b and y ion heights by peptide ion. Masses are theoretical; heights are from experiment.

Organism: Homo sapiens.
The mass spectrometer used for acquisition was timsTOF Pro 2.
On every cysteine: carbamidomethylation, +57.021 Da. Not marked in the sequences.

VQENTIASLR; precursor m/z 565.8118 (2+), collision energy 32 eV
228.13 25 b2
288.20 16 y2
357.18 32 b3
375.24 40 y3
446.27 100 y4
559.36 65 y5
572.27 28 b5
660.40 35 y6
774.45 49 y7
903.49 91 y8
1031.55 29 y9

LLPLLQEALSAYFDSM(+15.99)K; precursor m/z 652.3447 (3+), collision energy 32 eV
227.18 40 b2
322.14 52 y5++
324.23 52 b3
381.18 44 y3
403.67 48 y6++
437.31 46 b4
482.71 45 y8++
496.21 32 y4
550.40 11 b5
643.28 100 y5
678.45 20 b6
703.32 54 y12++
806.34 42 y6
807.50 47 b7
816.40 45 y14++
864.93 68 y15++
877.38 44 y7
878.53 10 b8
964.41 43 y8

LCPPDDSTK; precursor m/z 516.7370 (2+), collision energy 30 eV
274.12 100 b2
450.22 55 y4
565.25 14 y5
662.30 78 y6
759.35 69 y7

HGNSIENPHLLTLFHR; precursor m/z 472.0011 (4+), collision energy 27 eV
312.18 42 y2
396.16 22 b4
459.25 29 y3
493.73 84 b9++
509.25 93 b5
550.27 62 b10++
572.33 78 y4
657.33 100 b12++

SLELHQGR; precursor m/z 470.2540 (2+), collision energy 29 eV
232.14 12 y2
330.17 11 b3
360.20 72 y3
443.25 3 b4
497.26 64 y4
580.31 14 b5
610.34 100 y5
739.38 76 y6
852.47 12 y7

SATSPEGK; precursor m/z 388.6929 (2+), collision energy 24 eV
204.13 25 y2
333.18 5 y3
430.23 100 y4
517.26 41 y5
618.31 51 y6
689.35 7 y7

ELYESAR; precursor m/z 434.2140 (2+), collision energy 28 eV
333.19 31 y3
406.20 18 b3
462.23 42 y4
625.29 100 y5
738.38 22 y6

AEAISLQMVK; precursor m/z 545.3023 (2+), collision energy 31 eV
272.12 42 b3
377.22 63 y3
385.21 15 b4
472.24 11 b5
505.28 15 y4
585.32 6 b6
618.36 58 y5
705.40 100 y6
713.38 6 b7
818.48 49 y7
889.52 43 y8
1018.56 21 y9

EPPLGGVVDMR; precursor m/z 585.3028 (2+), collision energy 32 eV
227.10 14 b2
306.16 43 y2
324.16 18 b3
421.19 30 y3
520.25 59 y4
551.28 6 b6
619.32 26 y5
650.35 31 b7
676.34 34 y6
733.37 100 y7
846.45 29 y8
864.45 22 b9
943.50 57 y9